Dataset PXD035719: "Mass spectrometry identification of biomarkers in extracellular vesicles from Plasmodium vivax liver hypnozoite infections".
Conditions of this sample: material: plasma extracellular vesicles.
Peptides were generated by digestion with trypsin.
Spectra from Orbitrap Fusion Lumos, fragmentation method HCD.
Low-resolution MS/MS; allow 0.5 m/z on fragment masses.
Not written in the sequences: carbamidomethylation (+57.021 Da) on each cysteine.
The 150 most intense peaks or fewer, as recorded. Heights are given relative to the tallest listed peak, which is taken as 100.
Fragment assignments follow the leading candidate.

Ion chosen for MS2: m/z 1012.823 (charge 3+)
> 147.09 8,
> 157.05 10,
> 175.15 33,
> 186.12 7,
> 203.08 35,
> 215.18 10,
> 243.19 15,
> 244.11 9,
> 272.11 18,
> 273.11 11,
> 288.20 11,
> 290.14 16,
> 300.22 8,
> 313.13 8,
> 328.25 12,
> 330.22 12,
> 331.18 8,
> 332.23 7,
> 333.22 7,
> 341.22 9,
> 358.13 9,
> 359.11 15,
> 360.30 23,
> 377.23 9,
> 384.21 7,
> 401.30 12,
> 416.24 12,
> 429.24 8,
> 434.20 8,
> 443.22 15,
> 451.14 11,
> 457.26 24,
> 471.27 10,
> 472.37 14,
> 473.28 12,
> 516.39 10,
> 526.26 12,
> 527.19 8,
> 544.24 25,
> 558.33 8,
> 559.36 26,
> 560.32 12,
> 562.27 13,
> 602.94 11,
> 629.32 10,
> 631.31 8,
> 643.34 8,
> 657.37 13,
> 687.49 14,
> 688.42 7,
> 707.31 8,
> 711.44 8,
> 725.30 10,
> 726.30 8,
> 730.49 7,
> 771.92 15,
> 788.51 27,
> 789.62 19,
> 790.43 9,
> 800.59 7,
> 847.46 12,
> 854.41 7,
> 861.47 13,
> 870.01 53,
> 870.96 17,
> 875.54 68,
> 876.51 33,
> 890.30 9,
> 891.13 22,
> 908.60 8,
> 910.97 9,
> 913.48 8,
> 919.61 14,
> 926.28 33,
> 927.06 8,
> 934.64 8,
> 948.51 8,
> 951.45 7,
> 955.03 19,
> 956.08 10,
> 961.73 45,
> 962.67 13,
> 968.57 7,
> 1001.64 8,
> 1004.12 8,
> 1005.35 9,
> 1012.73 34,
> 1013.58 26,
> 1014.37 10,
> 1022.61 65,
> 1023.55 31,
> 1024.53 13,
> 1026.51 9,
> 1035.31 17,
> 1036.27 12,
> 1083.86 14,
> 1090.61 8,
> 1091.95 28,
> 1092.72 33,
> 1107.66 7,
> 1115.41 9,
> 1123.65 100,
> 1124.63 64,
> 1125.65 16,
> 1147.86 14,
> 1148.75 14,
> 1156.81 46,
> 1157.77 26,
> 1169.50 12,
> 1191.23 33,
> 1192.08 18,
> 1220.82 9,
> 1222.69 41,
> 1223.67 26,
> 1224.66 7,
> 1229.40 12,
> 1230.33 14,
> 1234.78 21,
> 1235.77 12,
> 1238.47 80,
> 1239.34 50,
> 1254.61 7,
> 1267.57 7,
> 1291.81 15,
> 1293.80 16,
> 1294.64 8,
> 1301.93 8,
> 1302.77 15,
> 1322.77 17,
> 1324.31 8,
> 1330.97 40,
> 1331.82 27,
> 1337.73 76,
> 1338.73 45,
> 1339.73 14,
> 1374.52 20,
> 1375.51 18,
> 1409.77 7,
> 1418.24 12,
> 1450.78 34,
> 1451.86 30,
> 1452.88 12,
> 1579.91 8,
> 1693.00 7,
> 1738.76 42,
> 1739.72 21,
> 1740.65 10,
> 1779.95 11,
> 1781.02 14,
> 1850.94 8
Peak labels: [(175.15, "y1+ +R"), (288.20, "y2+ +L"), (401.30, "y3+ +L"), (472.37, "y4+ +A"), (559.36, "y5+ +S"), (687.49, "y6+ +Q"), (788.51, "y7+ +T"), (875.54, "y8+ +S"), (1022.61, "y9+ +F"), (1123.65, "y10+ +T"), (1222.69, "y11+ +V"), (1337.73, "y12+ +D"), (1450.78, "y13+ +L"), (1693.00, "y15+ +NK"), (847.46, "y15++"), (1779.95, "y16+ +S"), (1850.94, "y17+ +A"), (926.28, "y17++"), (961.73, "y18++ +A"), (1035.31, "y19++ +F"), (1156.81, "y21++ +EN"), (1238.47, "y22++ +Y"), (1330.97, "y24++ +GQ"), (203.08, "b2+ +SD"), (290.14, "b3+ +S"), (377.23, "b4+ +S"), (434.20, "b5+ +G"), (562.27, "b6+ +Q"), (725.30, "b7+ +Y"), (854.41, "b8+ +E"), (968.57, "b9+ +N"), (1115.41, "b10+ +F"), (384.21, "y3-NH3+"), (186.12, "b2-NH3+"), (272.11, "b3-H2O+"), (359.11, "b4-H2O+"), (544.24, "b6-H2O+"), (707.31, "b7-H2O+"), (951.45, "b9-NH3+"), (1169.50, "b11-NH3+"), (948.51, "b18-H2O++"), (560.32, "y5+ isotope"), (688.42, "y6+ isotope"), (876.51, "y8+ isotope"), (1023.55, "y9+ isotope"), (1124.63, "y10+ isotope"), (1223.67, "y11+ isotope"), (1338.73, "y12+ isotope"), (1451.86, "y13+ isotope"), (1781.02, "y16+ isotope")]
Putative peptide: SDSSGQYENFAASNKLDVTFSTQSALLR
Match probability: 99%
Mods: none; Molecular formula: C130H202N36O48; Calculated monoisotopic mass: 3035.4472 Da; Intensity explained: 48%; Bonds covered: 25 of 27; Measured neutral mass: 3035.447 Da